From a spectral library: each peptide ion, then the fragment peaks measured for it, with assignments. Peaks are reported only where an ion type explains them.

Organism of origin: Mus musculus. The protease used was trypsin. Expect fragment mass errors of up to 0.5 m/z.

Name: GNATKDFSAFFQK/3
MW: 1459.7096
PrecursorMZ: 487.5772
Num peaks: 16
129.08 999 y1-18
147.13 326 y1
155.05 286 b2-17
172.10 391 b2
243.18 158 b3
257.12 258 y2-18
258.14 470 y2-17
275.16 240 y2
285.31 161 y4(2+) or b6-18(2+)
327.13 171 b4-17
422.28 583 y3
423.24 182 y3 iso1
569.34 330 y4
640.38 161 y5
717.35 195 b7-17
989.55 170 y8
Conf.: very high, 99%

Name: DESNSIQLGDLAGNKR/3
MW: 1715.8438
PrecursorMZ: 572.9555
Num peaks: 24
157.14 137 y1-18
175.13 208 y1
217.13 895 a2
245.14 512 b2
415.91 205 y8(2+)
472.53 231 y9(2+)
474.35 382 y4
530.51 113 b10(2+)
536.52 363 y10(2+)
545.38 471 y5
593.06 187 y11(2+)
627.60 156 y12-18(2+)
636.60 198 y12(2+)
658.46 370 y6
659.46 120 y6 iso1
737.08 194 y14(2+)
773.47 199 y7
830.49 999 y8
831.50 432 y8 iso1
943.59 754 y9
944.60 332 y9 iso1
1054.65 215 y10-17
1071.63 493 y10
1072.65 211 y10 iso1
Conf.: very high, 99%